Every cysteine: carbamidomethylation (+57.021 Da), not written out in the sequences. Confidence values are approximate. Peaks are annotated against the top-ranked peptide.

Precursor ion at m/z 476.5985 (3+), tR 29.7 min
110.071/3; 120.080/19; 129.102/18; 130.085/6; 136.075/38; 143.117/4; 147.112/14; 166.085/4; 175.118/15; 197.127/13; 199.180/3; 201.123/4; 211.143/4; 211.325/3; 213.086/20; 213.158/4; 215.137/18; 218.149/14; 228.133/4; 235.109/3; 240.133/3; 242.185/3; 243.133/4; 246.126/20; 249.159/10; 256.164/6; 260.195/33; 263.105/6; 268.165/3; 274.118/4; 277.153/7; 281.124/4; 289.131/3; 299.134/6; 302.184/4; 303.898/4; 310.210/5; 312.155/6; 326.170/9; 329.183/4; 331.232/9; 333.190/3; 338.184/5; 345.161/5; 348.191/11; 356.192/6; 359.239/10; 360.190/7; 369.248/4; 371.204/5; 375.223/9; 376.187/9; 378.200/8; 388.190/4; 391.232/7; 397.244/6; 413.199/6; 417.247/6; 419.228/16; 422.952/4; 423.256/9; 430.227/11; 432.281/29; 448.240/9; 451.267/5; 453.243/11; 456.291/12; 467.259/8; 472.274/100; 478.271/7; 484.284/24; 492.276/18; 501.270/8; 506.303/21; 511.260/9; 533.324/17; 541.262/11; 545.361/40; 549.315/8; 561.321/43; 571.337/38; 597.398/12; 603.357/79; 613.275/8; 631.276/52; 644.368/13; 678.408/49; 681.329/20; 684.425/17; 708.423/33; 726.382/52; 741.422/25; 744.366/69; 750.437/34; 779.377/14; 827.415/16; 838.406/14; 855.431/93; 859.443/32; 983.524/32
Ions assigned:
- y1-H2O, 129.102
- y1-NH3, 130.085
- y1, 147.112
- y2-H2O, 242.185
- y2, 260.195
- b2, 289.131
- internal LVP, 310.210
- internal VPD, 312.155
- internal PDI, 326.170
- y3, 375.223
- y12^3, 423.256
- y4, 472.274
- y5, 571.337
- b6-H2O, 613.275
- y6, 684.425
- b7, 744.366
Rank 1: CKVDAGLLVPDIK
Reliability: 0.99
Modified residues: only the fixed ones; Formula: C63H110N16O19S; Theoretical neutral mass: 1426.7854 Da; Precursor mass error: -8.2 ppm; Explained intensity: 22%; Bonds covered: 8 of 12; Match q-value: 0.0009; Observed mass: 1426.774 Da

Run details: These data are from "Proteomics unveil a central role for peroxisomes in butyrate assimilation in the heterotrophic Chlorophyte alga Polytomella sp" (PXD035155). Source organism: Polytomella sp. SAG 198.80. The sample: strain: SAG 198.80; material: cells; medium: HAP medium with acetate (1 gC/L); time: exponential growth phase. Proteins were cut into peptides with trypsin. Spectrometer: Q Exactive HF.